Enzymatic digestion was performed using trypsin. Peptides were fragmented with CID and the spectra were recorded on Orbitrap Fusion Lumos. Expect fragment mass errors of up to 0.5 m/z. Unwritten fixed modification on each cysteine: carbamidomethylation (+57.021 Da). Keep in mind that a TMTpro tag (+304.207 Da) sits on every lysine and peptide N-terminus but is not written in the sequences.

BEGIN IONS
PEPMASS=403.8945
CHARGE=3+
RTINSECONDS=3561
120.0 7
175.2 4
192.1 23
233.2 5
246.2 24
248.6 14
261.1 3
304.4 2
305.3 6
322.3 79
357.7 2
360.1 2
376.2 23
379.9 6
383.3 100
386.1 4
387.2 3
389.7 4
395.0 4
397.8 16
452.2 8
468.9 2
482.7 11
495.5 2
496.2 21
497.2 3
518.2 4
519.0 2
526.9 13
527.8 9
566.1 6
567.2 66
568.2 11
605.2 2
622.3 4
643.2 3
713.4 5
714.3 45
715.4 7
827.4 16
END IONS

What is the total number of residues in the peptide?
It has 7 residues.

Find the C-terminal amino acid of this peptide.
Arginine, written R.

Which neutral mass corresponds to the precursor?
1208.662 Da, found by subtracting 1.00728 from the m/z and multiplying the difference by 3.

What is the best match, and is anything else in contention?
FDFLHAR (prob. 99%)

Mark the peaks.
120.0  imm(F)
175.2  y1
192.1  y3(2+)
246.2  y2
248.6  y4(2+)
322.3  y5(2+)
383.3  y3
397.8  parent-H2O(3+)
452.2  b1
482.7  b5(2+)
496.2  y4
497.2  y4 isotope
518.2  b6(2+)
567.2  b2
568.2  b2 isotope
643.2  y5
714.3  b3
715.4  b3 isotope
827.4  b4

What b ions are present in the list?
b1, b2, b3, b4, b5 and b6.

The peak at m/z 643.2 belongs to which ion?
m/z 643.2 is y5: the last 5 residues (FLHAR), charge 1+.